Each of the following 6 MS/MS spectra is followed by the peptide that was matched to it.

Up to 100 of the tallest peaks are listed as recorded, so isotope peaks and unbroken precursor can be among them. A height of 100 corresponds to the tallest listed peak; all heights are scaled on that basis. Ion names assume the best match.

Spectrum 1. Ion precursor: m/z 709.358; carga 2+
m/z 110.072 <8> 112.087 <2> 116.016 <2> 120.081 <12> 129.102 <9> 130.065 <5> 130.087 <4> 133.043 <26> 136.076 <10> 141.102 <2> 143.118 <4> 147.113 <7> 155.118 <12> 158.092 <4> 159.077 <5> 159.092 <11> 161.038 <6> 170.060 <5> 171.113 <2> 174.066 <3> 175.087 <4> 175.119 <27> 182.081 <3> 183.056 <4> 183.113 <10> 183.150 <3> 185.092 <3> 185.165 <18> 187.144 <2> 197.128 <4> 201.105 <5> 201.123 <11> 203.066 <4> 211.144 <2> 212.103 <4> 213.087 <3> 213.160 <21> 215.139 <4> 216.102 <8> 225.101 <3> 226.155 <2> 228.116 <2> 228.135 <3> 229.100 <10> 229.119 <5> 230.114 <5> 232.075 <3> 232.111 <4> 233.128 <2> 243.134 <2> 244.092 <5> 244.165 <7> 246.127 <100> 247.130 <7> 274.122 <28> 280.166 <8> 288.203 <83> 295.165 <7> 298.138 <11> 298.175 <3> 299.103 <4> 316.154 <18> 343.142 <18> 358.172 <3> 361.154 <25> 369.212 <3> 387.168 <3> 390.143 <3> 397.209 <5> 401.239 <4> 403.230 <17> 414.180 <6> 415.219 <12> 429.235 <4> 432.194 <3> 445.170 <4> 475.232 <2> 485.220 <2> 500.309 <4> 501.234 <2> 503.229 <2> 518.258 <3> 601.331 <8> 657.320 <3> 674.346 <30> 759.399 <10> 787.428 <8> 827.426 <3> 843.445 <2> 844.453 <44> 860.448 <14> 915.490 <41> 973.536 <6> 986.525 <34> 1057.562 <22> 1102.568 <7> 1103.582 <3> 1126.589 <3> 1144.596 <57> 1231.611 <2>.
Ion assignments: 175.119 y1, 288.203 y2, 403.230 y3, 518.258 y4, 674.346 y6, 787.428 y7, 844.453 y8, 915.490 y9, 986.525 y10, 1057.562 y11, 1144.596 y12, 274.122 b2, 361.154 b3, 432.194 b4, 503.229 b5, 158.092 y1-NH3, 501.234 y4-NH3, 657.320 y6-NH3, 827.426 y8-NH3, 1126.589 y12-H2O, 343.142 b3-H2O, 414.180 b4-H2O, 485.220 b5-H2O, 133.043 a1, 246.127 a2, 475.232 a5, 143.118 int. GI-CO, 159.077 int. SA, 171.113 int. GI, 183.113 int. LS-H2O, 201.123 int. LS, 212.103 int. SAA-H2O, 228.135 int. GIG, 229.119 int. DL, 230.114 int. SAA, 112.087 imm(R-NH3), 247.130 a2 isotope
Top candidate: C[Carbamidomethyl]LSAAAGIGVDDLR
Estimated confidence: 99%
Formula: C58H100N18O21S; Calculated monoisotopic mass: 1416.7031 Da; Bonds covered: 11 of 13; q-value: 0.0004; Residues the ladder does not order: C1-L2, G9-V10

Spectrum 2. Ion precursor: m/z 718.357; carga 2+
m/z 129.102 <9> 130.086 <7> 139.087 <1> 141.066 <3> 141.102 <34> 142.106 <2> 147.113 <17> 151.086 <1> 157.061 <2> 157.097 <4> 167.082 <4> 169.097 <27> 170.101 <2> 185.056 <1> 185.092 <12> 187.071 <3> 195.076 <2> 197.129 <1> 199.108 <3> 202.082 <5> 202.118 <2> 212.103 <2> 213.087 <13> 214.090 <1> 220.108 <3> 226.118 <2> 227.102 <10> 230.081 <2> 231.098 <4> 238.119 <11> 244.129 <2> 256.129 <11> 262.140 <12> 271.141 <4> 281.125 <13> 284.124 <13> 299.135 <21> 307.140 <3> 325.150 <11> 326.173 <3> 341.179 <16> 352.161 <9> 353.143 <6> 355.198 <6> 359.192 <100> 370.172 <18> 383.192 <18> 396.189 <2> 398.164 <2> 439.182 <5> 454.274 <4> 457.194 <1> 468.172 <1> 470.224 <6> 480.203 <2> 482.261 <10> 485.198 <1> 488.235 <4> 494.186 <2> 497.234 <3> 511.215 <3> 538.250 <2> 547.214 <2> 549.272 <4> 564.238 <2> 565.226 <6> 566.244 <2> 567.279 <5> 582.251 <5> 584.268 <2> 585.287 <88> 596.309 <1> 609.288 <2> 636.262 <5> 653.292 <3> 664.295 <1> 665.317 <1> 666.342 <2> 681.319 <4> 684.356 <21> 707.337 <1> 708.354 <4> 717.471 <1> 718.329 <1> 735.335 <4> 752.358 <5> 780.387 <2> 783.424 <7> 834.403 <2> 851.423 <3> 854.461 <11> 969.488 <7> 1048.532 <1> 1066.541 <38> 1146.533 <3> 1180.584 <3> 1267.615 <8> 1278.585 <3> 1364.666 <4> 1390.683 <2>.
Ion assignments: 147.113 y1, 262.140 y2, 359.192 y3, 488.235 y4, 585.287 y5, 684.356 y6, 783.424 y7, 854.461 y8, 969.488 y9, 1066.541 y10, 1180.584 y11, 1267.615 y12, 1364.666 y13, 169.097 b2, 256.129 b3, 370.172 b4, 582.251 b6, 653.292 b7, 752.358 b8, 851.423 b9, 129.102 y1-H2O, 130.086 y1-NH3, 244.129 y2-H2O, 341.179 y3-H2O, 470.224 y4-H2O, 567.279 y5-H2O, 666.342 y6-H2O, 1048.532 y10-H2O, 151.086 b2-H2O, 238.119 b3-H2O, 352.161 b4-H2O, 353.143 b4-NH3, 564.238 b6-H2O, 565.226 b6-NH3, 636.262 b7-NH3, 735.335 b8-NH3, 834.403 b9-NH3, 141.102 a2, 157.097 int. PS-CO, 167.082 int. PS-H2O, 185.092 int. PS, 187.071 int. DA, 197.129 int. VP, 199.108 int. PE-CO, 202.082 int. SN, 212.103 int. NP, 213.087 int. PD, 227.102 int. PE, 281.125 int. PSN-H2O, 284.124 int. PDA, 299.135 int. PSN, 326.173 int. VPE, 383.192 int. PDAV, 396.189 int. PSNP, 398.164 int. NPDA, 439.182 int. PEPD, 482.261 int. PDAVV, 511.215 int. PSNPD, 142.106 a2 isotope, 170.101 b2 isotope, 214.090 int. PD isotope
Top candidate: APSNPDAVVPEPDK
Estimated confidence: 99%
Formula: C62H98N16O23; Calculated monoisotopic mass: 1434.6991 Da; Bonds covered: 13 of 13; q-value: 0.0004; Organism: Spodoptera frugiperda; Residues the ladder does not order: none

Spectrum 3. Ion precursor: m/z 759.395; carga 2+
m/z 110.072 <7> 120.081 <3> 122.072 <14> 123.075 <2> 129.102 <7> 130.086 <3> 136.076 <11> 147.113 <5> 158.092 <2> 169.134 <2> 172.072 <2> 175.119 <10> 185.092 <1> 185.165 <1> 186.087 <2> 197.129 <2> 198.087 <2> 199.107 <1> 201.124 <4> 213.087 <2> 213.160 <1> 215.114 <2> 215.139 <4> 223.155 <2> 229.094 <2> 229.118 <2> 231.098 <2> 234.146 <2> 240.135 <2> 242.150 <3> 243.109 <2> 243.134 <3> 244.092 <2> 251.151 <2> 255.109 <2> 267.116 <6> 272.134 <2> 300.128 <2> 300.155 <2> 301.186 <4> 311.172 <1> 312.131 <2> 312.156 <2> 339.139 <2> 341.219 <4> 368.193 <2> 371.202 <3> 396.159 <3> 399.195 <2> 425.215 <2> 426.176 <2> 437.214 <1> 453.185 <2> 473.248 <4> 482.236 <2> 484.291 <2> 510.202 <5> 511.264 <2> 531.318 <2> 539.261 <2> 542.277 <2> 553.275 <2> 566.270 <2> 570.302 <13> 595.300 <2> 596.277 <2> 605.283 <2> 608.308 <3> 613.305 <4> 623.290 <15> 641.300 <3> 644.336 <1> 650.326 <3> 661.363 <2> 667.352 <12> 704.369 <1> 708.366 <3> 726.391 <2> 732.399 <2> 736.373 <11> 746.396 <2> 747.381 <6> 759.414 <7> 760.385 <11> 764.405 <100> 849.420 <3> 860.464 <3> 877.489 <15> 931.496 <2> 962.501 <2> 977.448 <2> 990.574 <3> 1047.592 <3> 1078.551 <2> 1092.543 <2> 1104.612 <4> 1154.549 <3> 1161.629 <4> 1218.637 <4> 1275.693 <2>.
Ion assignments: 175.119 y1, 473.248 y5, 570.302 y6, 667.352 y7, 764.405 y8, 877.489 y9, 990.574 y10, 1047.592 y11, 1104.612 y12, 1161.629 y13, 1275.693 y15, 172.072 b3, 243.109 b4, 300.128 b5, 641.300 b10, 158.092 y1-NH3, 553.275 y6-NH3, 650.326 y7-NH3, 746.396 y8-H2O, 747.381 y8-NH3, 860.464 y9-NH3, 339.139 b6-H2O, 396.159 b7-H2O, 453.185 b8-H2O, 510.202 b9-H2O, 623.290 b10-H2O, 736.373 b11-H2O, 215.114 a4, 272.134 a5, 613.305 a10, 186.087 int. GGA, 229.094 int. GGGG, 341.219 int. GGLL
Top candidate: GGGAGGGGGLLPPPPGGSR
Estimated confidence: 99%
Formula: C64H104N22O21; Calculated monoisotopic mass: 1516.7746 Da; Bonds covered: 13 of 18; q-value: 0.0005; Residues the ladder does not order: P15-S18

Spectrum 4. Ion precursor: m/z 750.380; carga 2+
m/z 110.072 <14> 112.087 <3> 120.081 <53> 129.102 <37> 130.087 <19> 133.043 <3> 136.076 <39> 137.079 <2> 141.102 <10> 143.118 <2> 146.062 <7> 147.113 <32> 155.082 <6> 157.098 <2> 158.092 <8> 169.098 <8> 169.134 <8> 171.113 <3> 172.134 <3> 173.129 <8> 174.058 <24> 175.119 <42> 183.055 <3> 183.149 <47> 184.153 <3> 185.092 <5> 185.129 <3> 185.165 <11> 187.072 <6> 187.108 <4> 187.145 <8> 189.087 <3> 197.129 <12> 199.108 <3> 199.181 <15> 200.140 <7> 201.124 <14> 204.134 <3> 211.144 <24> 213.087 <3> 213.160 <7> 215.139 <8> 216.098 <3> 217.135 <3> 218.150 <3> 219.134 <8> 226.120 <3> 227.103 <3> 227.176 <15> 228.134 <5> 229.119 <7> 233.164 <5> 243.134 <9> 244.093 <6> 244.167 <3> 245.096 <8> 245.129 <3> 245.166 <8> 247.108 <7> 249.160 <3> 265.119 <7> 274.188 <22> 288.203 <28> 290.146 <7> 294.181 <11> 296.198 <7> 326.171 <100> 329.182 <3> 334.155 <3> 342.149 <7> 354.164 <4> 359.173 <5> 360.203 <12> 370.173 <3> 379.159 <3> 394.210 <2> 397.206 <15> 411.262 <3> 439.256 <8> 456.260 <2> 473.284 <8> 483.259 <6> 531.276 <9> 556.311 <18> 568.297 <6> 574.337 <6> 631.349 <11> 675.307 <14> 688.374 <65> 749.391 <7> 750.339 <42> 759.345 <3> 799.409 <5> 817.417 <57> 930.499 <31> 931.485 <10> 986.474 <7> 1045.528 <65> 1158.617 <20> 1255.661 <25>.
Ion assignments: 175.119 y1, 360.203 y3, 473.284 y4, 574.337 y5, 631.349 y6, 688.374 y7, 817.417 y8, 930.499 y9, 1045.528 y10, 1158.617 y11, 1255.661 y12, 174.058 b1, 245.096 b2, 342.149 b3, 158.092 y1-NH3, 456.260 y4-NH3, 799.409 y8-H2O, 146.062 a1, 216.098 int. GGT, 244.093 int. EGG, 326.171 int. PLD, 329.182 int. GGTL, 397.206 int. APLD, 439.256 int. PLDL, 568.297 int. PLDLE, 112.087 imm(R-NH3)
Top candidate: [Acetyl]-MAPLDLEGGTLGQR
Estimated confidence: 99%
Formula: C63H106N18O22S; Calculated monoisotopic mass: 1498.7450 Da; Bonds covered: 12 of 13; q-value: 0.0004; Residues the ladder does not order: G12-Q13

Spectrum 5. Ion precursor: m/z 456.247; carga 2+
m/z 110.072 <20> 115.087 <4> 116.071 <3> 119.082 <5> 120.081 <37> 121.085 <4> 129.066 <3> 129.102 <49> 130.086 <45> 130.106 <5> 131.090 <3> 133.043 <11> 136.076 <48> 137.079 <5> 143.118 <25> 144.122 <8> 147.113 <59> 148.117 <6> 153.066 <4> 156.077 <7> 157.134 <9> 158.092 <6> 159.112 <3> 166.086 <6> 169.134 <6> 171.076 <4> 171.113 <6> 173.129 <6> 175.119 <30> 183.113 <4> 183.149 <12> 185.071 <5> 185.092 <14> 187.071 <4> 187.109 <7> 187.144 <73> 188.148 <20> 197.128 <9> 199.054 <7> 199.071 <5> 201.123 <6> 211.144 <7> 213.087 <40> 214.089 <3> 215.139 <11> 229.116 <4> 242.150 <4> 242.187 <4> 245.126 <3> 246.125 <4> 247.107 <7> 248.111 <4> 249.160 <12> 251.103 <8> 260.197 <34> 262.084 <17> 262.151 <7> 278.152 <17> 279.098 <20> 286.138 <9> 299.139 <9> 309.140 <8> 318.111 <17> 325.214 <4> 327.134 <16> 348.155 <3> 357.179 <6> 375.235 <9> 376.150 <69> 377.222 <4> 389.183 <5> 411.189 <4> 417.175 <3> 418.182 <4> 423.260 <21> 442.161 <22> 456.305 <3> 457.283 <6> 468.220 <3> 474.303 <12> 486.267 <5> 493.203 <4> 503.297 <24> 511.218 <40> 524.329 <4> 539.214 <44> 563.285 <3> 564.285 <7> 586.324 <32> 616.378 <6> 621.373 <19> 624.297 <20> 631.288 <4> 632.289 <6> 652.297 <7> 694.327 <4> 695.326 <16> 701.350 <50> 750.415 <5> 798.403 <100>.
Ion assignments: 147.113 y1, 260.197 y2, 423.260 y3, 586.324 y4, 701.350 y5, 798.403 y6, 211.144 b2, 652.297 b5, 129.102 y1-H2O, 130.086 y1-NH3, 242.187 y2-H2O, 183.149 a2, 376.150 int. PDY, 442.161 int. DYY, 539.214 int. PDYY, 136.076 imm(Y), 130.106 y1-H2O isotope, 131.090 y1-NH3 isotope, 137.079 imm(Y) isotope, 148.117 y1 isotope
Top candidate: LPDYYIK
Estimated confidence: 99%
Formula: C45H66N8O12; Calculated monoisotopic mass: 910.4800 Da; Bonds covered: 6 of 6; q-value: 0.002; Residues the ladder does not order: none

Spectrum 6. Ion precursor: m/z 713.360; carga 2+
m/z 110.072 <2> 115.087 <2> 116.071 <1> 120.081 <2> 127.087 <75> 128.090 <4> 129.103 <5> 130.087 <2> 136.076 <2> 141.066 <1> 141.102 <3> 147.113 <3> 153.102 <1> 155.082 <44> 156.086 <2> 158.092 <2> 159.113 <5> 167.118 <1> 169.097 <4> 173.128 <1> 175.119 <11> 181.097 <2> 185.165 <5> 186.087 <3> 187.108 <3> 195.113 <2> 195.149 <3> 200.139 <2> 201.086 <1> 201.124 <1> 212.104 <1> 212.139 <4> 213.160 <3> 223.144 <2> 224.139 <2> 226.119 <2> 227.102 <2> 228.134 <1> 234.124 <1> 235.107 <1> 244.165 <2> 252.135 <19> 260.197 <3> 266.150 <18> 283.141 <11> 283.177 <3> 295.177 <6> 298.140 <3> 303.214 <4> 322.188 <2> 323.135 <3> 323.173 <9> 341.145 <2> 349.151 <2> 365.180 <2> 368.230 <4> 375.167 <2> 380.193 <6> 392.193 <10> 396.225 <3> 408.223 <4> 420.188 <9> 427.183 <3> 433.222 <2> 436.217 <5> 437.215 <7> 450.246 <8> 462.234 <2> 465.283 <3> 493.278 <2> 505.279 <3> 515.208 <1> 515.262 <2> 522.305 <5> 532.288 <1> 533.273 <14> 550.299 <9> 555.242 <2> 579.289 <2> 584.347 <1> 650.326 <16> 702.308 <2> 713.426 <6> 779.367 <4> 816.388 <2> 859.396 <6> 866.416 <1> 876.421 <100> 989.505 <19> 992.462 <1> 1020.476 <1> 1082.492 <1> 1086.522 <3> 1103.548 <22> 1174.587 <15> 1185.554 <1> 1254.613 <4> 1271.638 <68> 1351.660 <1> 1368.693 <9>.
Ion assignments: 175.119 y1, 322.188 y2, 450.246 y3, 579.289 y4, 650.326 y5, 779.367 y6, 876.421 y7, 989.505 y8, 1103.548 y9, 1174.587 y10, 1271.638 y11, 1368.693 y12, 155.082 b2, 252.135 b3, 323.173 b4, 437.215 b5, 550.299 b6, 158.092 y1-NH3, 433.222 y3-NH3, 859.396 y7-NH3, 1254.613 y11-NH3, 1351.660 y12-NH3, 234.124 b3-H2O, 420.188 b5-NH3, 532.288 b6-H2O, 533.273 b6-NH3, 1086.522 b11-H2O, 127.087 a2, 224.139 a3, 295.177 a4, 522.305 a6, 141.102 int. PA-CO, 167.118 int. PP-CO, 169.097 int. PA, 186.087 int. AN, 195.113 int. PP, 200.139 int. NL-CO, 201.086 int. EA, 227.102 int. PE, 228.134 int. NL, 266.150 int. PPA, 283.141 int. PAN, 298.140 int. PEA, 380.193 int. PPAN, 396.225 int. PANL, 427.183 int. PEAE, 493.278 int. PPANL, 555.242 int. PEAEQ, 702.308 int. PEAEQF, 120.081 imm(F), 128.090 a2 isotope, 156.086 b2 isotope
Top candidate: GPPANLPEAEQFR
Estimated confidence: 99%
Formula: C63H96N18O20; Calculated monoisotopic mass: 1424.7048 Da; Bonds covered: 12 of 12; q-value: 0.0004; Residues the ladder does not order: none

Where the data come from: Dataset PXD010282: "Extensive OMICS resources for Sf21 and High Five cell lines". Species in the dataset: Spodoptera frugiperda and Trichoplusia ni. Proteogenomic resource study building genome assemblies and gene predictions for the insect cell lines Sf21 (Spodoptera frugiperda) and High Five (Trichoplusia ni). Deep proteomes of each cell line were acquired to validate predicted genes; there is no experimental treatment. The protein sample was treated with trypsin for digestion. These are deconvoluted peaks, so an ion of higher charge, the precursor included, can appear at its 1+ m/z.